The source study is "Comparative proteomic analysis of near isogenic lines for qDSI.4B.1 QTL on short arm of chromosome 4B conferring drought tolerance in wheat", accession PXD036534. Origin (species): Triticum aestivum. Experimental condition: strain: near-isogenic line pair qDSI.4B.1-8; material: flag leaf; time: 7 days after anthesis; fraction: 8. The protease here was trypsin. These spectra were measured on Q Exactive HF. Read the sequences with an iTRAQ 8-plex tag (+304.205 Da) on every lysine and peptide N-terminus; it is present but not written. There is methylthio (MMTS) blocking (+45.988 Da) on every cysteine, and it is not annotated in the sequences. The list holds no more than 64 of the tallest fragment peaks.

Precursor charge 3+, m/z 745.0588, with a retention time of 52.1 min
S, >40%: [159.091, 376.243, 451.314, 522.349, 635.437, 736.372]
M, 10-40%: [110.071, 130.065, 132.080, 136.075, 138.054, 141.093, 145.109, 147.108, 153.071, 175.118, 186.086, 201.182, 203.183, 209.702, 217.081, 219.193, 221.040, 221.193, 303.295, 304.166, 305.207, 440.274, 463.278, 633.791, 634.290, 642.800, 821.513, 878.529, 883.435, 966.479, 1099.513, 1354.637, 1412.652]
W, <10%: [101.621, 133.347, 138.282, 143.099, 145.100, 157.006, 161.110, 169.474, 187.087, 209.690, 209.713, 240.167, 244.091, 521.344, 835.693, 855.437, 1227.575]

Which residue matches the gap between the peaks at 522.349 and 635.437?
Spacing 113.088 -> leucine or isoleucine (L/I), residue mass 113.084.

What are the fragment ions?
W immonium = 159.091, int. QG = 186.086, int. TD = 217.081, int. DQ = 244.091, b1 = 376.243, y1 = 451.314, b2 = 463.278, y2 = 522.349, y3 = 635.437, b5 = 736.372, y4 = 821.513, y5 = 878.529, b6 = 883.435, b7-H2O = 966.479, b8 = 1099.513, b9 = 1227.575, b12 = 1412.652

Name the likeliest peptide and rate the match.
ASSGEFTDQGAGWLAK - 99%

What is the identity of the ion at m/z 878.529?
The ion y5 gives the peak at m/z 878.529; it corresponds to the last 5 residues (GWLAK), charge 1+.